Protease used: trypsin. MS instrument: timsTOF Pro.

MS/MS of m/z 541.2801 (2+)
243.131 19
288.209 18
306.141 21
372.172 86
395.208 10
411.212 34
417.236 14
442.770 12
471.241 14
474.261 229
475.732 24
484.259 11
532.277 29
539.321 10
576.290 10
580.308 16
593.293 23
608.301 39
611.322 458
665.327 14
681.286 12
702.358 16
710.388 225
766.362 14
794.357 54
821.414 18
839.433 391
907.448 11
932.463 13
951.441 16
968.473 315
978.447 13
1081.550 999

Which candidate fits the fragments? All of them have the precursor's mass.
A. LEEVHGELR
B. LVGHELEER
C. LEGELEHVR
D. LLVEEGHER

LEEVHGELR, candidate A.

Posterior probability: 99%
Annotated peaks: {"243.131": "b2", "372.172": "b3", "411.212": "y7-H2O++", "417.236": "y3", "471.241": "b4", "474.261": "y4", "475.732": "y8-H2O++", "532.277": "p-H2O++", "580.308": "a5", "608.301": "b5", "611.322": "y5", "665.327": "b6", "710.388": "y6", "766.362": "a7", "794.357": "b7", "821.414": "y7-H2O", "839.433": "y7", "907.448": "b8", "951.441": "y8-NH3", "968.473": "y8", "1081.550": "p"}